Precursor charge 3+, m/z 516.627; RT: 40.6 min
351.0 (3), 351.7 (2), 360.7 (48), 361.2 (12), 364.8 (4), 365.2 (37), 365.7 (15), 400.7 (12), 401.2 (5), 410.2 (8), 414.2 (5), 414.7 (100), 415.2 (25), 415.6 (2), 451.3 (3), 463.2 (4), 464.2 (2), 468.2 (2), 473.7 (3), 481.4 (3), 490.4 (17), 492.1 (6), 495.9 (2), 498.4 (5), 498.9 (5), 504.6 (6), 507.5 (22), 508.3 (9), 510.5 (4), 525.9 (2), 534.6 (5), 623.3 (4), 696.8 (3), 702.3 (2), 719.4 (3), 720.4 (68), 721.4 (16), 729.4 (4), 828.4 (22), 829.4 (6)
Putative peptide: [+304.2071]-GTHEVPDGK[+304.2071] (prob. 0.99)
Modified residues: a TMTpro tag on the N-terminus and a TMTpro tag on K9; Calculated monoisotopic mass: 1546.8601 Da; Intensity explained: 67%; Protein: Secreted protein (KY5_1957c, A0A291Q657); Taxon: Streptomyces formicae; Measured neutral mass: 1546.859 Da; Residues whose order the peaks leave open: G1-E4
Matched peaks: 360.7 [y4 2+], 365.2 [b4 2+], 410.2 [y5 2+], 414.7 [b5 2+], 451.3 [y1], 490.4 [y2-H2O], 508.3 [y2], 623.3 [y3], 720.4 [y4], 721.4 [y4 iso1], 729.4 [b4], 828.4 [b5], 829.4 [b5 iso1]

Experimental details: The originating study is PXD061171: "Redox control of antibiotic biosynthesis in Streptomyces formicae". The sample was sourced from Streptomyces formicae. Recorded for this sample: material: whole-cell biomass; medium: SFM agar; time: 5 days growth. Protease used: trypsin. Mass spectrometer Orbitrap Eclipse, fragmentation CID. Expect fragment mass errors of up to 0.5 m/z.